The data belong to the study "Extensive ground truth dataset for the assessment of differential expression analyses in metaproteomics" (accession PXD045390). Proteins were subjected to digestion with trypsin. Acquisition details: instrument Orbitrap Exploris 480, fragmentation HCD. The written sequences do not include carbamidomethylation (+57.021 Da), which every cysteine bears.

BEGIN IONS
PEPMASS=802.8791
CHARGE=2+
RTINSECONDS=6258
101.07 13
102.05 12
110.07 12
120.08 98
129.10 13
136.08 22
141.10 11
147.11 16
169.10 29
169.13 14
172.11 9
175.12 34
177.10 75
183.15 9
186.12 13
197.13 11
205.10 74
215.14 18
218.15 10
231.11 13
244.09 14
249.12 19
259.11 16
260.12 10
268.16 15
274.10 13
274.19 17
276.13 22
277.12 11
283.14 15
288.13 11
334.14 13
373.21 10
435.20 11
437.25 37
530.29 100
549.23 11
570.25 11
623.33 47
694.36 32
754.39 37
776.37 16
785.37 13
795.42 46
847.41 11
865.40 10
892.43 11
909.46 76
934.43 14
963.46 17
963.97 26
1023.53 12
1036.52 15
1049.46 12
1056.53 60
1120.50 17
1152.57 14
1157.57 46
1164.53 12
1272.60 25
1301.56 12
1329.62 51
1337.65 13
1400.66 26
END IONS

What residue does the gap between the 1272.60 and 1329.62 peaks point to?
The gap equals 57.02 and corresponds to glycine (G), which has a residue mass of 57.02.

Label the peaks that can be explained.
175.12 (y1+ +R); 274.19 (y2+ +V); 437.25 (y3+ +Y); 623.33 (y4+ +W); 694.36 (y5+ +A); 795.42 (y6+ +T); 909.46 (y7+ +N); 1056.53 (y8+ +F); 1157.57 (y9+ +T); 1272.60 (y10+ +D); 1329.62 (y11+ +G); 1400.66 (y12+ +A); 205.10 (b2+ +GF); 276.13 (b3+ +A); 549.23 (b6+ +GDT); 892.43 (y7-NH3+); 177.10 (a2+); 231.11 (int TF-H2O); 244.09 (int AGD); 249.12 (int TF); 274.10 (int GDT); 120.08 (Imm-F); 136.08 (Imm-Y)

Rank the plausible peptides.
GFAGDTFNTAWYVR, 99%

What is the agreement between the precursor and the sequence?
Calculation gives m/z 802.8782, hence an error of +1.1 ppm.

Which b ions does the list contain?
b2, b3 and b6.

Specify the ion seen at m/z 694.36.
Ion: y5+. m/z: 694.36. Corresponds to the last 5 residues (AWYVR), charge 1+.

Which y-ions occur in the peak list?
y1, y2, y3, y4, y5, y6, y7, y8, y9, y10, y11 and y12.